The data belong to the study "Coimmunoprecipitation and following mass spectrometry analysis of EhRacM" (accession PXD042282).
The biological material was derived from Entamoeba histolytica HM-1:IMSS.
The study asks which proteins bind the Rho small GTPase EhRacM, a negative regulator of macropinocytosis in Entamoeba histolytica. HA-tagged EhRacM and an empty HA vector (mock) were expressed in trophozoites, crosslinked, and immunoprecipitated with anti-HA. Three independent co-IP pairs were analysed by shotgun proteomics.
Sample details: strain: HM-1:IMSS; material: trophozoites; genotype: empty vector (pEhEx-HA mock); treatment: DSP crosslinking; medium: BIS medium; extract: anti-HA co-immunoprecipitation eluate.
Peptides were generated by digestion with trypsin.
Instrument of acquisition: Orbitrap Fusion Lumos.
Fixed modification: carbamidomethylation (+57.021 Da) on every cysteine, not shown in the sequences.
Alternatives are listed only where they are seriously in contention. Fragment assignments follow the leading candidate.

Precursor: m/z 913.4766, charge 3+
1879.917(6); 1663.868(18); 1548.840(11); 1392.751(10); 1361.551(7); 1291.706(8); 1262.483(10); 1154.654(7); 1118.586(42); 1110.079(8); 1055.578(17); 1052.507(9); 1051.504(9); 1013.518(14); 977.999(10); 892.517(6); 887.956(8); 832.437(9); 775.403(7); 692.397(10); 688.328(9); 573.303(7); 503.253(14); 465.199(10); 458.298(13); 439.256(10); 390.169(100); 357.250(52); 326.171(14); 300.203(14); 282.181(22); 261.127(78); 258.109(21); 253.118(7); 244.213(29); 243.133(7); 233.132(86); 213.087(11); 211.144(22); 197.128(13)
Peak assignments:
357.250,y3
458.298,y4
692.397,y6
892.517,y8
1055.578,y9
1154.654,y10
1291.706,y11
1392.751,y12
1548.840,y14
1663.868,y15
832.437,y15^2+
977.999,y17^2+
1013.518,y18^2+
1118.586,y20^2+
261.127,b2
390.169,b3
503.253,b4
887.956,y16-17^2+
1110.079,y20-17^2+
197.128,b2-64
326.171,b3-64
439.256,b4-64
233.132,a2
211.144,LP internal
243.133,IE internal
282.181,PLA internal
573.303,PLAYQ internal
688.328,PLAYQN[Deamidated] internal
First choice: M[Oxidation]IELPLAYQN[Deamidated]GVTHVYSIAYTPLK (98%)
Modified residues: oxidation on M1 and deamidation on N10 | Formula: C127H196N28O37S | Explained intensity: 82% | Protein's organism: Entamoeba histolytica | Neutral mass: 2737.408 Da | Order not shown by the fragments: M1-I2, P5-L6, Y8-Q9, G11-V12, S17-I18, A19-Y20, P22-K24